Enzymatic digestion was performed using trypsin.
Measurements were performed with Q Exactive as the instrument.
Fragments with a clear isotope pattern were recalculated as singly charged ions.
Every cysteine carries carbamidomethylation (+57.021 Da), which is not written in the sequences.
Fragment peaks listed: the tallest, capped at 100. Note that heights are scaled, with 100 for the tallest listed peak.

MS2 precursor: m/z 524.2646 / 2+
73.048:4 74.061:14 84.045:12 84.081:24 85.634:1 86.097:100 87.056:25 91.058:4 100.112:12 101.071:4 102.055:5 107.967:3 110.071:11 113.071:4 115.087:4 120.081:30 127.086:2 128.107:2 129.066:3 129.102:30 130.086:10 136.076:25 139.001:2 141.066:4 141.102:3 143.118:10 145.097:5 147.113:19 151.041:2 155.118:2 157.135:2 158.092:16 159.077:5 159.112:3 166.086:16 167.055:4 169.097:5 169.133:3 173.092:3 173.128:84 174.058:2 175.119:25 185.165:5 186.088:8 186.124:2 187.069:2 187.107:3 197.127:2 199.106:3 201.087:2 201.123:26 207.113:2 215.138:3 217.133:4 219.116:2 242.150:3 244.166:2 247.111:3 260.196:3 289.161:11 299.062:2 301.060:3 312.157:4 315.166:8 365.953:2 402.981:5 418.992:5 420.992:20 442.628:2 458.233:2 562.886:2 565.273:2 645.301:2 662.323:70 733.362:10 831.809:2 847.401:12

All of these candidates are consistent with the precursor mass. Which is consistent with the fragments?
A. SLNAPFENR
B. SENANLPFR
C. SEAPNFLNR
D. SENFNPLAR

Chosen: A (SLNAPFENR). Series b and y, matched ions: 8 for A, 1 for B, 2 for C and 1 for D.

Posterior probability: 0.99
Annotated peaks: y(1) = 175.119, y(2) = 289.161, y(4) = 565.273, y(5) = 662.323, y(6) = 733.362, y(7) = 847.401, b(2) = 201.123, b(3) = 315.166, y(1)-NH3 = 158.092, y(5)-NH3 = 645.301, a(2) = 173.128, AP-CO internal = 141.102, AP internal = 169.097, NA internal = 186.088, immonium E-H2O = 84.045, immonium L/I = 86.097, immonium N = 87.056, immonium E = 102.055, immonium F = 120.081